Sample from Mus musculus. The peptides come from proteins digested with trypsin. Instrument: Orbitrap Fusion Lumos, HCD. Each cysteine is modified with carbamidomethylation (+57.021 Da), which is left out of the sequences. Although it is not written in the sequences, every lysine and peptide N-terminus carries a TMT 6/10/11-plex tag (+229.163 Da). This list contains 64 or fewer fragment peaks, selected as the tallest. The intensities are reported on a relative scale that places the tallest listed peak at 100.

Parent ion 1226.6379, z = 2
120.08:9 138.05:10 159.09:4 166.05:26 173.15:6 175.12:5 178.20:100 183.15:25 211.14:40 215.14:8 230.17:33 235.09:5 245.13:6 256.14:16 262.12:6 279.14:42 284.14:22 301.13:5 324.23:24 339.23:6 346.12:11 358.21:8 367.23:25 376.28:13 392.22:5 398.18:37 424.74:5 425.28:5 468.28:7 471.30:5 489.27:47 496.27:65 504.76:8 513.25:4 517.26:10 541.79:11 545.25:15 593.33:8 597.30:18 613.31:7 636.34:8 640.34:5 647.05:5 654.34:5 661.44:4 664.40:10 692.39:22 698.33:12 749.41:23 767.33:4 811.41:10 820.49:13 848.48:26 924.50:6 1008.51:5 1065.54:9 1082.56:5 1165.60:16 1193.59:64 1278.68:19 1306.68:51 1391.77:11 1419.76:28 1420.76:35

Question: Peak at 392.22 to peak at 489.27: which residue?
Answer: It works out to 97.05, which fits proline (P) (residue mass 97.05).

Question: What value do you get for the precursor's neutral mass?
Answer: Mass (neutral) 2451.261 Da, computed as (m/z − 1.00728) × 2.

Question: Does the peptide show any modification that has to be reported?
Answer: The answer is yes: oxidation on M19.

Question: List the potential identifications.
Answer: HEPVGVCGQIIPWNFPLLM[Oxidation], very high, 99%

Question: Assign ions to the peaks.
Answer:
120.08	Imm-F
159.09	Imm-W
166.05	y1
183.15	int(IP-CO)
211.14	int(IP)
215.14	y2-CH4SO
230.17	intact tag
245.13	int(FP)
256.14	int(PW-CO)
262.12	int(NF)
279.14	y2
284.14	int(PW)
301.13	int(WN)
324.23	int(IIP)
339.23	a1
346.12	int(CGQ)
358.21	int(FPL)
367.23	b1
392.22	y3
398.18	int(PWN)
425.28	y4-CH4SO
468.28	a2
471.30	int(FPLL)
489.27	y4
496.27	b2
513.25	int(PVGVC)
545.25	int(PWNF)
593.33	b3
597.30	b9++
636.34	y5
664.40	a4
692.39	b4
749.41	b5
820.49	a6
848.48	b6
1008.51	b7
1065.54	b8
1165.60	a9
1193.59	b9
1278.68	a10
1306.68	b10
1391.77	a11
1419.76	b11
1420.76	b11 13C

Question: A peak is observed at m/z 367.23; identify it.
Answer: m/z 367.23: b1, the first residue (H), charge 1+.